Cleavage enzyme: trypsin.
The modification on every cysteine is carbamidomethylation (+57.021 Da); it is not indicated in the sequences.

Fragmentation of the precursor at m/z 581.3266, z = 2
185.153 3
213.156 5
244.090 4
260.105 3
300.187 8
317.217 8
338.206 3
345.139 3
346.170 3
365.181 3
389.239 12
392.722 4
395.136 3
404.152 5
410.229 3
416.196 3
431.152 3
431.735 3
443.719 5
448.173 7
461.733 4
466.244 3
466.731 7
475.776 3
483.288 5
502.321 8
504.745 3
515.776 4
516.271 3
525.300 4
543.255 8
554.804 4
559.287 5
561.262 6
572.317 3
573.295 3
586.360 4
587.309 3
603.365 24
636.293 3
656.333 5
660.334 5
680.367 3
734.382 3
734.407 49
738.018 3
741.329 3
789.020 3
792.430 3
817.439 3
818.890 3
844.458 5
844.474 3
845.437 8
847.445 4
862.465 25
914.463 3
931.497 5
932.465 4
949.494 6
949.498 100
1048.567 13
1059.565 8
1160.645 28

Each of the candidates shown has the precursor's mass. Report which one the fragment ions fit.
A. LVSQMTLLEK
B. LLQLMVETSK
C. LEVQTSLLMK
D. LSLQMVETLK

A, namely LVSQMTLLEK. The counts of b and y ions that match are 12 for A, 1 for B, 1 for C and 2 for D.

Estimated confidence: 99%
Assigned peaks: 213.156 = b2 | 260.105 = internal QM | 300.187 = b3 | 389.239 = y3 | 431.735 = y7++ | 466.244 = y8-H2O++ | 502.321 = y4 | 515.776 = y9-H2O++ | 516.271 = y9-NH3++ | 559.287 = b5 | 572.317 = precursor-H2O++ | 603.365 = y5 | 660.334 = b6 | 734.407 = y6 | 844.458 = y7-H2O | 845.437 = y7-NH3 | 862.465 = y7 | 931.497 = y8-H2O | 932.465 = y8-NH3 | 949.498 = y8 | 1048.567 = y9